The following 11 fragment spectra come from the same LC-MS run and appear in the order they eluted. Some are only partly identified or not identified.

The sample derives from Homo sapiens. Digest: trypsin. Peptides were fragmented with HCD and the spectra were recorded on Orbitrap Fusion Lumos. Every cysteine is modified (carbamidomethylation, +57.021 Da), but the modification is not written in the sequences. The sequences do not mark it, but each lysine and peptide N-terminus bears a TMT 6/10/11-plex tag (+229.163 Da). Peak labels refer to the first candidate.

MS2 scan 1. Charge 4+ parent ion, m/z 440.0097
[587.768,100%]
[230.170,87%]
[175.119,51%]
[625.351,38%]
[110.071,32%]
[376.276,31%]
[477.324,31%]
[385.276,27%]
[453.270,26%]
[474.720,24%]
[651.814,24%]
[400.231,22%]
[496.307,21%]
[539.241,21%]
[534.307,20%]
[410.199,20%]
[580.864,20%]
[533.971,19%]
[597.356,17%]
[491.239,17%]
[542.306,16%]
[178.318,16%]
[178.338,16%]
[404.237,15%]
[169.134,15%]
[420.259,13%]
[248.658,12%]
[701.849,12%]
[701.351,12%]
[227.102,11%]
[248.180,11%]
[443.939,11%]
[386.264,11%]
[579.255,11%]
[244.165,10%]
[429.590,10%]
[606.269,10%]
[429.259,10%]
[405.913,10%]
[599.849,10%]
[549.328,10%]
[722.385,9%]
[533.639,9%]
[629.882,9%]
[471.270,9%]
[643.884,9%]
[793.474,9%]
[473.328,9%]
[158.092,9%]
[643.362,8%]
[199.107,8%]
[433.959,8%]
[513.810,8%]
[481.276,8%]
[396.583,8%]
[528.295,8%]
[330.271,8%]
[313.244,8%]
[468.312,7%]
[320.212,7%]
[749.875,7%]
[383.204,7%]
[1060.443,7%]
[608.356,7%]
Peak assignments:
intact tag	230.170
y1	175.119
y6-H2O	625.351
b9³⁺	453.270
y3	400.231
y5	542.306
b8³⁺	429.590
b7³⁺	405.913
b7-NH3²⁺	599.849
b6-NH3²⁺	549.328
y4	471.270
b8²⁺	643.884
y1-NH3	158.092
y6	643.362
b5-NH3²⁺	513.810
y3-NH3	383.204
b7²⁺	608.356
Potential peptides:
1) RENKGATAAPQR, probability 90%

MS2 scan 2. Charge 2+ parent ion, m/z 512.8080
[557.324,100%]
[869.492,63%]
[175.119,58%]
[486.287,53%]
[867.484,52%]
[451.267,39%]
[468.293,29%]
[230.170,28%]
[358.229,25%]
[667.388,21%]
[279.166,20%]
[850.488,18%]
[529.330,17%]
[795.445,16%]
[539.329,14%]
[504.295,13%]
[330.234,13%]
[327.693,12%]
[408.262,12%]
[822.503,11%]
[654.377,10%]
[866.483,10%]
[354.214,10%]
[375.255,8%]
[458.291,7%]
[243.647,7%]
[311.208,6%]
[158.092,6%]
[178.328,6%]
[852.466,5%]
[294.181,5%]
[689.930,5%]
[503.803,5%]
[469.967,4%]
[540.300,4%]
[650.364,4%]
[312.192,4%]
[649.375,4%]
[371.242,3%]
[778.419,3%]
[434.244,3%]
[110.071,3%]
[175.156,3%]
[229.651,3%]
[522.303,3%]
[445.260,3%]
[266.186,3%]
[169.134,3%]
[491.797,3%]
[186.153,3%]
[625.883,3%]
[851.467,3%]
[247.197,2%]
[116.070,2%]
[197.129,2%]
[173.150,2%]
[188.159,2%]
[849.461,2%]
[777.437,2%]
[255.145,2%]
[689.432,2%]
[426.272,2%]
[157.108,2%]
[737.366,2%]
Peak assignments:
b3	557.324
y1	175.119
b2	486.287
y4-NH3	451.267
y4	468.293
intact tag	230.170
b1	358.229
y6	667.388
a3	529.330
y5	539.329
precursor-NH3²⁺	504.295
a1	330.234
b4	654.377
y3-NH3	354.214
a2	458.291
y1-NH3	158.092
PPV internal	294.181
precursor-H2O²⁺	503.803
b3-NH3	540.300
y6-NH3	650.364
y3	371.242
y5-NH3	522.303
PV-CO internal	169.134
PV internal	197.129
y1-H2O	157.108
Potential peptides:
1) QQAPPVR, probability 99%

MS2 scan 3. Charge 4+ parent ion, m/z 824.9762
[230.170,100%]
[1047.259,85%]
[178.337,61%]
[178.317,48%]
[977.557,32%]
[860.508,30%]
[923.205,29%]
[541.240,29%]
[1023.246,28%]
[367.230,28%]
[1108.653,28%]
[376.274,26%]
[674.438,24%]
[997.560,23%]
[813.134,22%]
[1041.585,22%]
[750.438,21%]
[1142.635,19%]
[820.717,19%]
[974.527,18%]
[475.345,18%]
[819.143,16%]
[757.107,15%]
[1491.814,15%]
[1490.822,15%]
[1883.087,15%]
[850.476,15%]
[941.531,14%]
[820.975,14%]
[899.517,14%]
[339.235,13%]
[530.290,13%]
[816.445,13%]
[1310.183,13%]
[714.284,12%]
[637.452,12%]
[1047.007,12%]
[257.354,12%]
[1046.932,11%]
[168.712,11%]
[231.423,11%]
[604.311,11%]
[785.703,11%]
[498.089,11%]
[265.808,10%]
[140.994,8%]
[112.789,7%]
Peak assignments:
intact tag	230.170
y22³⁺	977.557
y6	860.508
y21³⁺	923.205
b1	367.230
y1	376.274
y4	674.438
y7	997.560
b17³⁺	813.134
b10²⁺	750.438
b9	1142.635
precursor-NH3⁴⁺	820.717
b22³⁺	974.527
y2	475.345
y15³⁺	757.107
b12²⁺	850.476
b21³⁺	941.531
precursor-NH3⁴⁺+i	820.975
y13²⁺	899.517
a1	339.235
b2	530.290
Potential peptides:
1) HYGGLTGLNKAETAAKHGEAQVK, probability 99%

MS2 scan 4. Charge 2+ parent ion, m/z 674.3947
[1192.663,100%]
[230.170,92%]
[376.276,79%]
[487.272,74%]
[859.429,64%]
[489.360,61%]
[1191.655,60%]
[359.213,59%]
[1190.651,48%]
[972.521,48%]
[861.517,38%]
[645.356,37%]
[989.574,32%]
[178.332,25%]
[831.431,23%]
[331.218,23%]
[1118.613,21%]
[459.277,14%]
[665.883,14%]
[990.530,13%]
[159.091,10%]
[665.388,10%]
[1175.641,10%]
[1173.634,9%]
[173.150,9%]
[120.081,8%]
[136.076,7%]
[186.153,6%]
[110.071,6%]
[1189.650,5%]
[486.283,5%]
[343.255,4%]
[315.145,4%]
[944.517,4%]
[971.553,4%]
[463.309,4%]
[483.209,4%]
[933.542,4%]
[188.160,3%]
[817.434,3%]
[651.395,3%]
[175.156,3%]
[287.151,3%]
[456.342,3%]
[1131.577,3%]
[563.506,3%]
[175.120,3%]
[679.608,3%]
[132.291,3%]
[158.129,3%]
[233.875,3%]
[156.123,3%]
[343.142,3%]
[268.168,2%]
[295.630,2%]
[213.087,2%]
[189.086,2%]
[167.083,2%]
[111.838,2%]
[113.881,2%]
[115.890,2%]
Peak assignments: none
Potential peptides: unassigned

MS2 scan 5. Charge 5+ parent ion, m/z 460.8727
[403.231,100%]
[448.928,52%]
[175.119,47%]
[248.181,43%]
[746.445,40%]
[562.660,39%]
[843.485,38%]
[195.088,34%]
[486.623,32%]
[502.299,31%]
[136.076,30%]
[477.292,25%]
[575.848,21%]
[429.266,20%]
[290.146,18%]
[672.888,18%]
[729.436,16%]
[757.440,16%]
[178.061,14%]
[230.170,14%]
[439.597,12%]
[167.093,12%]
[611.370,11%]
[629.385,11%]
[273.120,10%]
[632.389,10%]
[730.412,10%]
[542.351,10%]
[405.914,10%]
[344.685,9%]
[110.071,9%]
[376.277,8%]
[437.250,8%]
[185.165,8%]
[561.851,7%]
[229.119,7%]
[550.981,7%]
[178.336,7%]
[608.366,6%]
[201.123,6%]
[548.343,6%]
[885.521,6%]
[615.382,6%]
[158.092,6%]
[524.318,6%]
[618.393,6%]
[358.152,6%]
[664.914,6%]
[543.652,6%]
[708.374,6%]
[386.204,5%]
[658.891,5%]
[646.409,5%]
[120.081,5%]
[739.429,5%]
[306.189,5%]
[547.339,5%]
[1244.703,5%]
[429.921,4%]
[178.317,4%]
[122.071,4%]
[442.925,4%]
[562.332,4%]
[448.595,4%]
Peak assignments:
y3	403.231
b8³⁺	448.928
y1	175.119
b11³⁺	562.660
b9³⁺	486.623
y4	502.299
Imm-Y	136.076
y2	290.146
b8²⁺	672.888
b9²⁺	729.436
intact tag	230.170
y2-NH3	273.120
y6	730.412
b7³⁺	405.914
b4²⁺	344.685
Imm-H	110.071
ID internal	229.119
b7²⁺	608.366
ID-CO internal	201.123
y5	615.382
y1-NH3	158.092
b10³⁺	524.318
y3-NH3	386.204
Potential peptides:
1) GHYTIGKEIIDLVLDR, probability 99%

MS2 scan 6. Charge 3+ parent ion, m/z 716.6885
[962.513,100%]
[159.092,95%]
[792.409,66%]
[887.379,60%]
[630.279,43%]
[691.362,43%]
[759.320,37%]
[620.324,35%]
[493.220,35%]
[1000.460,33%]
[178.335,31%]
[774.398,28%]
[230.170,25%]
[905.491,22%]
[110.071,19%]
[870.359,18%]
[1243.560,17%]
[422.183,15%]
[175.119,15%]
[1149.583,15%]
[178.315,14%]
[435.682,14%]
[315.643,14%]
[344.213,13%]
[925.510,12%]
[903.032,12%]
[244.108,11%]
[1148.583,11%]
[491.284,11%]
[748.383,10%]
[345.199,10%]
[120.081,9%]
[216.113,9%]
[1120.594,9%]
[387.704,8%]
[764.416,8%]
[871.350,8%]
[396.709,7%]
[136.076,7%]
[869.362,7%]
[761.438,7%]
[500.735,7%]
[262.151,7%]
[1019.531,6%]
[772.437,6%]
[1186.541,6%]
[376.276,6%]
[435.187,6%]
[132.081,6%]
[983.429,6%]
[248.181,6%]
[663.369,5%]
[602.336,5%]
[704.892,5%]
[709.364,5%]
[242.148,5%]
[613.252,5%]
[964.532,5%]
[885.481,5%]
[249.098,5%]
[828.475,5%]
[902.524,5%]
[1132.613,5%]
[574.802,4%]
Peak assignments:
b7	962.513
Imm-W	159.092
b5	792.409
y7	887.379
y5	630.279
b4	691.362
y6	759.320
b3	620.324
y4	493.220
y8	1000.460
b5-H2O	774.398
intact tag	230.170
b6	905.491
Imm-H	110.071
y7-NH3	870.359
y10	1243.560
y3	422.183
y1	175.119
b8+i	1149.583
y7-NH3²⁺	435.682
y5²⁺	315.643
b1	344.213
GW internal	244.108
b8	1148.583
b2	491.284
Imm-F	120.081
GW-CO internal	216.113
a8	1120.594
a5	764.416
y7-H2O	869.362
y8²⁺	500.735
y2	262.151
y9	1186.541
y7-H2O²⁺	435.187
y8-NH3	983.429
a4	663.369
LQ internal	242.148
y5-NH3	613.252
Potential peptides:
1) NFEATLGWLQEHACSR, probability 99%

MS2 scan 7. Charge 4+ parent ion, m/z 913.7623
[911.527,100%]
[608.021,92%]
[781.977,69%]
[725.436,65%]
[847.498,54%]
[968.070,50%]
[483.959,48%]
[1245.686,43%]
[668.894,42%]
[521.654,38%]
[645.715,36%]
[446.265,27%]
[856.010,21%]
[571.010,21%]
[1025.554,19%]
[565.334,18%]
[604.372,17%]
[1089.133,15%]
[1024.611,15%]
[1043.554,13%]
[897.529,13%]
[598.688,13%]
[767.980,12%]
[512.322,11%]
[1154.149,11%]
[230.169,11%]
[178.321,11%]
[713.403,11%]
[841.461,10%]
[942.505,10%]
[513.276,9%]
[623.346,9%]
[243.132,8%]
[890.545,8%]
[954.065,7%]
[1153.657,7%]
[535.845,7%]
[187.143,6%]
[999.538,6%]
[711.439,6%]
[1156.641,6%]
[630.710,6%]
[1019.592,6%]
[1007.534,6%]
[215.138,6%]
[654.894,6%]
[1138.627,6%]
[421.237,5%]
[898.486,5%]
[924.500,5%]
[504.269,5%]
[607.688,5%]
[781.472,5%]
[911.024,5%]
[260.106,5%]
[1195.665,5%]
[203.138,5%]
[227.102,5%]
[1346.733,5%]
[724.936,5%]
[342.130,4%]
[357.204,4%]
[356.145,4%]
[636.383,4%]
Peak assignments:
b11²⁺	911.527
b11³⁺	608.021
b9²⁺	781.977
b8²⁺	725.436
b10²⁺	847.498
b12²⁺	968.070
b8³⁺	483.959
y9	1245.686
b7²⁺	668.894
b9³⁺	521.654
b12³⁺	645.715
b7³⁺	446.265
b10³⁺	565.334
b6²⁺	604.372
b14²⁺	1089.133
b13²⁺	1024.611
b15²⁺+i	1154.149
intact tag	230.169
PEEK internal	713.403
PEEKQ internal	841.461
PEEKQT internal	942.505
y9²⁺	623.346
EL internal	243.132
y6	890.545
b15²⁺	1153.657
b5²⁺	535.845
TI-CO internal	187.143
y7	1019.592
TI internal	215.138
MQ internal	260.106
b16-NH3²⁺	1195.665
y2	203.138
PE internal	227.102
y10	1346.733
PEE internal	356.145
Potential peptides:
1) ICKPLHELIMQLLEETPEEKQTTIA, probability 99%

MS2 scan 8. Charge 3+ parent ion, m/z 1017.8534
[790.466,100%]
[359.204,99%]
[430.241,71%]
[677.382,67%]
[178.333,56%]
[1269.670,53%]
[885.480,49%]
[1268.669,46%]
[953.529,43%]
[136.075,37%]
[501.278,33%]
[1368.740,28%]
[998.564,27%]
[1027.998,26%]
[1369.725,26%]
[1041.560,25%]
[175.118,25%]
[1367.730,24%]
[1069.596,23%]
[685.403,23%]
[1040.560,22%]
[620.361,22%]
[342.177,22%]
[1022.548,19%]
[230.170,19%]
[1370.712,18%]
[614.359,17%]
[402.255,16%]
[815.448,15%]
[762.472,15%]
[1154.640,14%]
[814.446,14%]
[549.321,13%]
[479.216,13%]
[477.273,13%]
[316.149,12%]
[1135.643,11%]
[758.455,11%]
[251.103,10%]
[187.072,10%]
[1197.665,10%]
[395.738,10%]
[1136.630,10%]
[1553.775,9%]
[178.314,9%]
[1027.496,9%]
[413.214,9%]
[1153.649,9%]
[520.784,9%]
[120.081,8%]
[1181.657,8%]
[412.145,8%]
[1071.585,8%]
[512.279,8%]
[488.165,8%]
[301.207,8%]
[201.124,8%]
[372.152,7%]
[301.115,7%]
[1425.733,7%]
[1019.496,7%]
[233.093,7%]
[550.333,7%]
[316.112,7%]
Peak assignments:
b6	790.466
y3	359.204
y4	430.241
b5	677.382
b10+i	1269.670
y9	885.480
b10	1268.669
b7	953.529
Imm-Y	136.075
y5	501.278
b11+i	1368.740
y10	998.564
y14	1369.725
b8+i	1041.560
y1	175.118
b11	1367.730
y11	1069.596
y7	685.403
b8	1040.560
b4	620.361
y3-NH3	342.177
b8-H2O	1022.548
intact tag	230.170
y6	614.359
b2	402.255
y8+i	815.448
a6	762.472
y8	814.446
b3	549.321
YSLD internal	479.216
LYSL internal	477.273
SLD internal	316.149
b9-H2O	1135.643
YS internal	251.103
GE internal	187.072
y12	1197.665
y4-NH3	413.214
b9	1153.649
Imm-F	120.081
b1	301.207
SL internal	201.124
GDQA internal	372.152
GDQ internal	301.115
YS-H2O internal	233.093
GEE internal	316.112
Potential peptides:
1) ATFAGLYSLDVGEEGDQAIAEALAAPSR, probability 99%

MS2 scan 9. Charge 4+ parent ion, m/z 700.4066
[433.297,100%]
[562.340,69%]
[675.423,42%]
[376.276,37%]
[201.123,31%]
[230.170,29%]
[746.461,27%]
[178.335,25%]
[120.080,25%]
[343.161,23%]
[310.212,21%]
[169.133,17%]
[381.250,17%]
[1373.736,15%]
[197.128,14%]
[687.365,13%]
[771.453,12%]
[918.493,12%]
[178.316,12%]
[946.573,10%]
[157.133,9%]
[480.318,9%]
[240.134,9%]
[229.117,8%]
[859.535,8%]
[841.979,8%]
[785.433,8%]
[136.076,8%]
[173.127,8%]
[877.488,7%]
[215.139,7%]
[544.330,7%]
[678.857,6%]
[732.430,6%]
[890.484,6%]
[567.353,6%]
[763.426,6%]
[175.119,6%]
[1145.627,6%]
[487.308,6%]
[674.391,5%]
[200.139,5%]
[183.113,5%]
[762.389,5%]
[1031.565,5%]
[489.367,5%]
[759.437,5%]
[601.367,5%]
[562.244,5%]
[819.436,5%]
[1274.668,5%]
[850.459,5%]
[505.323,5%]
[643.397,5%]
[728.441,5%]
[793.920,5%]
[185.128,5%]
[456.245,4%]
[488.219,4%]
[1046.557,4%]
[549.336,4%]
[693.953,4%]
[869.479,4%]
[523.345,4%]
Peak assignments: none
Potential peptides: no reliable match

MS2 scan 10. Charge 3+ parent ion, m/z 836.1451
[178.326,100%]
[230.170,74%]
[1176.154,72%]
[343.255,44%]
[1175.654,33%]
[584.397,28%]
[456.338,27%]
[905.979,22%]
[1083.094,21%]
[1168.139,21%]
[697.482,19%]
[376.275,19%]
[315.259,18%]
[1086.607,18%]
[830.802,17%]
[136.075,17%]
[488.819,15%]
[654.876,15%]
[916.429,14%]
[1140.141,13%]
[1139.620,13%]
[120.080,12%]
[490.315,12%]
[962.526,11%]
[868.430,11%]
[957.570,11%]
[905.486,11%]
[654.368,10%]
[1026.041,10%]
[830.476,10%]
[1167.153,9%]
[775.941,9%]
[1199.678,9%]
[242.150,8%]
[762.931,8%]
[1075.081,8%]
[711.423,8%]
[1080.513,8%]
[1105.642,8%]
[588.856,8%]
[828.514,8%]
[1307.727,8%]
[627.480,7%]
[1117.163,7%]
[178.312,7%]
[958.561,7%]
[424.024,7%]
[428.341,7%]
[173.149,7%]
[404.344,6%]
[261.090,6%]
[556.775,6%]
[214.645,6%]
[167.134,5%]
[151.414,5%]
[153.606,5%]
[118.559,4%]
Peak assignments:
intact tag	230.170
b1	343.255
b3	584.397
b2	456.338
b4	697.482
y1	376.275
a1	315.259
b7	1086.607
y4²⁺	488.819
y2	490.315
b6	957.570
y11²⁺	905.486
y7²⁺	654.368
y13²⁺	1026.041
precursor-NH3³⁺	830.476
b8	1199.678
y5	1105.642
y6²⁺	588.856
b5	828.514
y7	1307.727
a2	428.341
Potential peptides:
1) LIQLMEEIMAEKENK, probability 99%

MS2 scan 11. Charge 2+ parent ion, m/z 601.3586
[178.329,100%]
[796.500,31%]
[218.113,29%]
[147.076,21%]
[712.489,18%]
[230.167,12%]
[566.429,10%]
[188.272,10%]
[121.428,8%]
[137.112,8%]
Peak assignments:
b4	712.489
Potential peptides:
1) IRRGWER, probability 50%